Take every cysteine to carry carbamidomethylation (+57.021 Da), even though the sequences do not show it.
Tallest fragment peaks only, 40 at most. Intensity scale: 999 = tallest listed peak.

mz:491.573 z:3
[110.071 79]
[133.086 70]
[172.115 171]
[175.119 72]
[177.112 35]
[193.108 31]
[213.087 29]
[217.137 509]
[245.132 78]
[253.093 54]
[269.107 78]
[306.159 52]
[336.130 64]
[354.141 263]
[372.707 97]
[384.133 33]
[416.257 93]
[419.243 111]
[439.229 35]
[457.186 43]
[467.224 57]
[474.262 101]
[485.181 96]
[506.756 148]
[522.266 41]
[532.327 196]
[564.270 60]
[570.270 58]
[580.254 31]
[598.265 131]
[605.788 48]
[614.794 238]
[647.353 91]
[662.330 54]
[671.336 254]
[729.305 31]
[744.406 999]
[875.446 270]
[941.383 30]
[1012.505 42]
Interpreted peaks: 175.119 (y1), 306.159 (y2), 419.243 (y3), 532.327 (y4), 647.353 (y5), 744.406 (y6), 372.707 (y6(2+)), 875.446 (y7), 1012.505 (y8), 506.756 (y8(2+)), 564.270 (y9(2+)), 614.794 (y10(2+)), 671.336 (y11(2+)), 245.132 (b2), 598.265 (b5), 729.305 (b6), 941.383 (b8), 605.788 (y10-18(2+)), 662.330 (y11-18(2+)), 580.254 (b5-18), 217.137 (a2), 570.270 (a5), 213.087 (int PD), 253.093 (int DH), 269.107 (int HM), 336.130 (int TDH-18), 354.141 (int TDH), 384.133 (int DHM), 467.224 (int LTDH), 485.181 (int TDHM), 110.071 (imm. H)
Call: MLTDHMPDILMR (confident, 99%)
Molecular formula: C62H105N17O18S3
Theoretical neutral mass: 1471.6986 Da
Bonds covered: 11 of 11
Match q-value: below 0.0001
From protein: Diacylglycerol lipase-beta (DAGLB, Q8NCG7)
Species: Homo sapiens
Neutral mass: 1471.697 Da
Stretches of unproven order: none

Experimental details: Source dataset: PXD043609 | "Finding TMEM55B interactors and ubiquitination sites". Organism of origin: Homo sapiens. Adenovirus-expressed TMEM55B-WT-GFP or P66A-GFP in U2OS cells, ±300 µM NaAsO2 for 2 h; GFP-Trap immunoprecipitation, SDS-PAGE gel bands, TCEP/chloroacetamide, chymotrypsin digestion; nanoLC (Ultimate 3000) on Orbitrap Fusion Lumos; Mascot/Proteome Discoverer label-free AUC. The sample: strain: U2OS; material: cells; genotype: overexpression of TMEM55B-GFP; extract: GFP immunoprecipitation, gel bands. Spectra from Orbitrap Fusion Lumos, fragmentation method HCD.